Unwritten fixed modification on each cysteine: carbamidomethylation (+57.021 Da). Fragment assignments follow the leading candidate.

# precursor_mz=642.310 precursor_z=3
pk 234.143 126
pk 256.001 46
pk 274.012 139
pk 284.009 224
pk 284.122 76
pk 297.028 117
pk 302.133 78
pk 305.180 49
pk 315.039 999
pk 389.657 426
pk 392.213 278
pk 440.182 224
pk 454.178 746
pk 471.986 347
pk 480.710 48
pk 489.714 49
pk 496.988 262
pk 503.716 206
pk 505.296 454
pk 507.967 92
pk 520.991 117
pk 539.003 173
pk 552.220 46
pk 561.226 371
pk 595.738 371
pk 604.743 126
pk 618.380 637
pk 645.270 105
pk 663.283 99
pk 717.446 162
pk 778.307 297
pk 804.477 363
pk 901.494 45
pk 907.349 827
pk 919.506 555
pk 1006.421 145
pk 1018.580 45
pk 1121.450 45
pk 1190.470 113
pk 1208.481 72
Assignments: 234.143 -> y2; 305.180 -> y3; 392.213 -> y4; 505.296 -> y5; 618.380 -> y6; 717.446 -> y7; 804.477 -> y8; 919.506 -> y9; 1018.580 -> y10; 663.283 -> b5; 778.307 -> b6; 389.657 -> b6^2+; 907.349 -> b7; 454.178 -> b7^2+; 1006.421 -> b8; 503.716 -> b8^2+; 1121.450 -> b9; 561.226 -> b9^2+; 1208.481 -> b10; 604.743 -> b10^2+; 901.494 -> y9-H2O; 645.270 -> b5-H2O; 552.220 -> b9-H2O^2+; 1190.470 -> b10-H2O; 595.738 -> b10-H2O^2+; 284.122 -> int. VDS-H2O; 302.133 -> int. VDS
Best hit: [-17.0265]-QHREEDEVDSVLLSASK (prob. 99%)
PTMs: cyclisation to pyroglutamate on the N-terminus
Monoisotopic mass: 1923.9174 Da
Precursor neutral mass: 1923.908 Da
Residues the ladder does not order: Q1-E5, S16-K17

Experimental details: The sample under study is from Homo sapiens. Digestion of the proteins employed trypsin. Note that fragmentation was by HCD.